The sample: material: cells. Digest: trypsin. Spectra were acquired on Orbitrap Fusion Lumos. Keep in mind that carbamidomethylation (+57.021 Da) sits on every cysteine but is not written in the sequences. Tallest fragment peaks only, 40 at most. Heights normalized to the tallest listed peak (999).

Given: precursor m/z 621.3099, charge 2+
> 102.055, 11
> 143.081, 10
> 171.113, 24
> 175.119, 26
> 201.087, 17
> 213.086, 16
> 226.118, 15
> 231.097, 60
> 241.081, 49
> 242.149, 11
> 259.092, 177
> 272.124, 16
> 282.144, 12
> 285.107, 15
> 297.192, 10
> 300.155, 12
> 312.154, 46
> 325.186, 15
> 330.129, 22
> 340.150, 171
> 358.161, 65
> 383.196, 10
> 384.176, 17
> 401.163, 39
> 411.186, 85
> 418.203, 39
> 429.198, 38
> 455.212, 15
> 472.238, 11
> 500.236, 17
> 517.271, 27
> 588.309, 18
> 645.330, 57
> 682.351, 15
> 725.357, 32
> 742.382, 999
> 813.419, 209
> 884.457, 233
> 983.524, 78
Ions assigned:
175.119 → y1 +R
418.203 → y4 +GGE
517.271 → y5 +V
588.309 → y6 +A
645.330 → y7 +G
742.382 → y8 +P
813.419 → y9 +A
884.457 → y10 +A
983.524 → y11 +V
259.092 → b2 +EE
358.161 → b3 +V
429.198 → b4 +A
500.236 → b5 +A
241.081 → b2-H2O
340.150 → b3-H2O
411.186 → b4-H2O
102.055 → a1
231.097 → a2
472.238 → a5
143.081 → int. AA
171.113 → int. VA
226.118 → int. APG
242.149 → int. VAA
282.144 → int. EVA-H2O
300.155 → int. EVA
325.186 → int. PGAV
Call: EEVAAPGAVGGER, probability 99%
Mods: none
Formula: C51H84N16O20
Monoisotopic mass: 1240.6048 Da
Error: +0.4 ppm
Matched intensity: 90%
Cleavages seen: 9 of 12
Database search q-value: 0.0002